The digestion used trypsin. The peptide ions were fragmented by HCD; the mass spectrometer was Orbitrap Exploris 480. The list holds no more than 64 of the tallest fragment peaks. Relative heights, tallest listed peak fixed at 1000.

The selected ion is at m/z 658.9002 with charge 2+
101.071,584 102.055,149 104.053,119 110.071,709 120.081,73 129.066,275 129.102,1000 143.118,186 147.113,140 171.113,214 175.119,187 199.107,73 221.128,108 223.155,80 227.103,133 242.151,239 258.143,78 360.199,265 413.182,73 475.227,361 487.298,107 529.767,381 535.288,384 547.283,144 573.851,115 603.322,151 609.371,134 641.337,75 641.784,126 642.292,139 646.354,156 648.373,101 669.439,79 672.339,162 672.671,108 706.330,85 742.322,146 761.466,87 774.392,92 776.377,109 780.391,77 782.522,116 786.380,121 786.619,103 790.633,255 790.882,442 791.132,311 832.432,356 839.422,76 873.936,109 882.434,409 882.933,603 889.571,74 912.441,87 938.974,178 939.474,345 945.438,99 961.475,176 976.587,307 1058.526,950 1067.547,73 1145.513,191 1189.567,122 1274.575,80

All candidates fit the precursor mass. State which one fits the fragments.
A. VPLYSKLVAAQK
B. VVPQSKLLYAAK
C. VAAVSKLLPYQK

Choice C (VAAVSKLLPYQK). Ion matches (b and y): 2 for A, 2 for B and 11 for C.

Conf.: 0.99
Fragment matches: 101.07 [imm Q] | 129.10 [y1-H2O+] | 143.12 [a2+] | 147.11 [y1+] | 171.11 [b2+] | 242.15 [b3+] | 258.14 [y2-NH3+] | 535.29 [y4+] | 573.85 [y10++] | 609.37 [y11++] | 648.37 [y5+] | 669.44 [b7+] | 761.47 [y6+] | 782.52 [b8+] | 889.57 [y7+] | 976.59 [y8+]
Probably co-isolated: KMPEWVAETAR, 2+, precursor 659.34. Ions: 175.12 [y1+] | 547.28 [y5+] | 646.35 [y6+] | 832.43 [y7+] | 961.48 [y8+] | 1058.53 [y9+] | 1189.57 [y10+]